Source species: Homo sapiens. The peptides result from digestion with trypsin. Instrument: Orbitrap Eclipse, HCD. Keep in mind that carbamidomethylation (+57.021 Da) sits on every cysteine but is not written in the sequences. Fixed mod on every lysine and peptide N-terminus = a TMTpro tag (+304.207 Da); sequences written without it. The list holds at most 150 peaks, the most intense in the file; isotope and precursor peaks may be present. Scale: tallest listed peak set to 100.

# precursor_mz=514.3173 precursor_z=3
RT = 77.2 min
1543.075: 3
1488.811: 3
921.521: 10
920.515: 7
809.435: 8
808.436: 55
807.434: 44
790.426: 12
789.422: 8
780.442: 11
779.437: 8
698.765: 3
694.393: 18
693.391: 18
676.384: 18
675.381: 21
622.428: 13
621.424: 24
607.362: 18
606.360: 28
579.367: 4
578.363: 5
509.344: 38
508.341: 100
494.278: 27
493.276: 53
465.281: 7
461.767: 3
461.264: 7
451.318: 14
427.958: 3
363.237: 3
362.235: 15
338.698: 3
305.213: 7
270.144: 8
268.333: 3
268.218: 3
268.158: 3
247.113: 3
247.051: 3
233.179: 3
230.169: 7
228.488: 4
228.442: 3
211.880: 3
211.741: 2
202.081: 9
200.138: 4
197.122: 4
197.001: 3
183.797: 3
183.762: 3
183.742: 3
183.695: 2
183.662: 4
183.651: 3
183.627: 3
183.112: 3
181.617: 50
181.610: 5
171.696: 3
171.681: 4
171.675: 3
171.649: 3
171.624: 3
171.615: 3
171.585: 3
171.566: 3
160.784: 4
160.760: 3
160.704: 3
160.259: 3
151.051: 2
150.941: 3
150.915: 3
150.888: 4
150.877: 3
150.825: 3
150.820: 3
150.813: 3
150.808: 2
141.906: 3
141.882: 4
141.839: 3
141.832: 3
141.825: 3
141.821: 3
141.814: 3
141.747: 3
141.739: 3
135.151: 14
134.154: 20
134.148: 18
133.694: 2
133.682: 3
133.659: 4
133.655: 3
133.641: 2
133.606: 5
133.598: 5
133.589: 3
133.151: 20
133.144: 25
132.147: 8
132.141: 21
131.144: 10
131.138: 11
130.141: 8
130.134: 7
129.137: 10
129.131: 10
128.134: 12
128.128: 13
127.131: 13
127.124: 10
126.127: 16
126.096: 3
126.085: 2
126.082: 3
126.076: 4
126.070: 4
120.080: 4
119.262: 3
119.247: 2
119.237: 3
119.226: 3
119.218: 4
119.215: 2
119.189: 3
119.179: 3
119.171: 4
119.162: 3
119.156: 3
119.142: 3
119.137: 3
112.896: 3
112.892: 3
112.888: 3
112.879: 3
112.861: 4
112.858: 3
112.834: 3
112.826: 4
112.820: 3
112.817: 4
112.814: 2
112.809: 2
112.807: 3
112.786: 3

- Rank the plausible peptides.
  {"GMISNLLGK": 0.99}

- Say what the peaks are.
  y1 (451.318) | y2 (508.341) | y3 (621.424) | b1 (362.235) | b2 (493.276) | b3 (606.360) | b4 (693.391) | b5 (807.434) | b6 (920.515) | b4-H2O (675.381) | b5-H2O (789.422) | a2 (465.281) | a3 (578.363) | a5 (779.437) | internal-SN (202.081) | cleaved tag (305.213) | tag reporter (126.127) | tag reporter (127.124) | tag reporter (127.131) | tag reporter (128.128) | tag reporter (128.134) | tag reporter (129.131) | tag reporter (129.137) | tag reporter (130.134) | tag reporter (130.141) | tag reporter (131.138) | tag reporter (131.144) | tag reporter (132.141) | tag reporter (132.147) | tag reporter (133.144) | tag reporter (133.151) | tag reporter (134.148) | tag reporter (134.154) | tag reporter (135.151) | b1 isotope (363.237) | b2 isotope (494.278) | y2 isotope (509.344) | a3 isotope (579.367) | b3 isotope (607.362) | y3 isotope (622.428) | b4-H2O isotope (676.384)